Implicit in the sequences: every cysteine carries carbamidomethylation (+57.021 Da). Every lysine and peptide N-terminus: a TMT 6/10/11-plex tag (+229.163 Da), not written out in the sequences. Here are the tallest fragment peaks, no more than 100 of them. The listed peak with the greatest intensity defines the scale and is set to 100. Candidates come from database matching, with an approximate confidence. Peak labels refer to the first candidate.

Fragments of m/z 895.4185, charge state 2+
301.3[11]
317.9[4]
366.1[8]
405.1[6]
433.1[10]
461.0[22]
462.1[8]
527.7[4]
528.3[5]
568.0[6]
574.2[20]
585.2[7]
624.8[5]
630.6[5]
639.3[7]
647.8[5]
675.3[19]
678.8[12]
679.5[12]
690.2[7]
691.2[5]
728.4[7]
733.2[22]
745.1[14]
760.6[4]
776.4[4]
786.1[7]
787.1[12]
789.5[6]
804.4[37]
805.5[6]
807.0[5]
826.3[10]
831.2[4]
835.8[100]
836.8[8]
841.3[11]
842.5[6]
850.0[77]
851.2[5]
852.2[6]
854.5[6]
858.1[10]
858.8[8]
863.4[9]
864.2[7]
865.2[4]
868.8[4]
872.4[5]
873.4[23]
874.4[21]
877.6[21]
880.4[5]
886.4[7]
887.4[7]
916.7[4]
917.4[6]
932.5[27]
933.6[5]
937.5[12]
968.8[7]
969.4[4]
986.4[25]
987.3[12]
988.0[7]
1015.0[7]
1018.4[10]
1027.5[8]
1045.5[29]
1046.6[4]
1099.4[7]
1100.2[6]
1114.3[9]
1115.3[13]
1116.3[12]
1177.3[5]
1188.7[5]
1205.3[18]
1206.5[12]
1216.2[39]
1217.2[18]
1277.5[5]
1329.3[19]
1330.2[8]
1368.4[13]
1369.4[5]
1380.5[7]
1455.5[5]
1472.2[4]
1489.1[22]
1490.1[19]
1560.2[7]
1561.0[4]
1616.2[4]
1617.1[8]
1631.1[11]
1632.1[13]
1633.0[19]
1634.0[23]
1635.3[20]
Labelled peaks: 301.3 b1 | 317.9 y2-NH3 | 405.1 y3-NH3 | 433.1 a2 | 461.0 b2 | 462.1 b2 M+1 | 574.2 b3 | 585.2 y4 | 675.3 b4 | 745.1 y5 | 776.4 a5 | 804.4 b5 | 805.5 b5 M+1 | 858.1 y6 | 886.4 precursor-H2O++ | 932.5 b6 | 933.6 b6 M+1 | 986.4 y7 | 987.3 y7 M+1 | 1027.5 b7-H2O | 1045.5 b7 | 1046.6 b7 M+1 | 1115.3 y8 | 1205.3 b8 | 1216.2 y9 | 1217.2 y9 M+1 | 1329.3 y10 | 1330.2 y10 M+1 | 1368.4 b9 | 1369.4 b9 M+1 | 1455.5 b10
Putative IDs:
#1 ACITEQLCYSCR (0.99)
Modifications: only the fixed ones
Calculated mass: 1788.8160 Da
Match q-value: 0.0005
From protein: Cytoplasmic tRNA 2-thiolation protein 2 (Ctu2, Q3U308)
Position in protein: 458-469
Measured neutral mass: 1788.822 Da
Residues whose order the peaks leave open: C11-R12

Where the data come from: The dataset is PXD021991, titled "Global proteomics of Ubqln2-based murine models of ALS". Species listed for the study: Homo sapiens and Mus musculus. Sample conditions: material: hippocampus; tmt channels: Ubqln2 knockout and wild type littermates mixed; method: TMT10-plex SPS-MS3, Orbitrap Fusion; fraction: 7. Digestion of the proteins employed trypsin. The method of fragmentation was CID. Fragment tolerance: 0.5 m/z.